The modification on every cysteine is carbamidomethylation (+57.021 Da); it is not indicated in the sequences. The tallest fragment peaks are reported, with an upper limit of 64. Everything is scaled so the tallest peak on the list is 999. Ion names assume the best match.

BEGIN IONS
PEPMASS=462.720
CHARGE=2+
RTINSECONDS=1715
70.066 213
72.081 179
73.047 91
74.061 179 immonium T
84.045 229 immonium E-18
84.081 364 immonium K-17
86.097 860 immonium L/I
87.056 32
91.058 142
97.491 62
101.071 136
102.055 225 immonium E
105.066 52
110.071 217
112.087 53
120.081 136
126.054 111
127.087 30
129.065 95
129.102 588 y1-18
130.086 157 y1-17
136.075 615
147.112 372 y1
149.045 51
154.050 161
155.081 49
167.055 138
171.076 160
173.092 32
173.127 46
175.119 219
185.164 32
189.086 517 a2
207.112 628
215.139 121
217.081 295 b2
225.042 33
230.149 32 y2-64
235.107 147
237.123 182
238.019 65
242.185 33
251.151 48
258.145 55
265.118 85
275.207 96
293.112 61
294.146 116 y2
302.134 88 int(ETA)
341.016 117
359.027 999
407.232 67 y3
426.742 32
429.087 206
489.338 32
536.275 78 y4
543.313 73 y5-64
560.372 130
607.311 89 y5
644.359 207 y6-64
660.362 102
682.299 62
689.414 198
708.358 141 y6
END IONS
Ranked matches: {"SETAELM[Oxidation]K": "near certain"}
Modified residues: oxidation on M7
Formula: C37H65N9O16S
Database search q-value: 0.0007
Protein match: Pleckstrin homology-like domain family B member 2 (Phldb2, Q8K1N2)
Protein's organism: Mus musculus
Observed mass: 923.425 Da
Order not fixed by the main ion series: S1-E2

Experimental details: The sample was sourced from Mus musculus. The sample: strain: Pkd1 flox/flox; Pax8rtTA; TetOCre; material: primary kidney cell culture; extract: anti-Anks3 immunoprecipitate, 75 kDa gel band. The peptides result from digestion with trypsin. Spectra were acquired on Q Exactive Plus.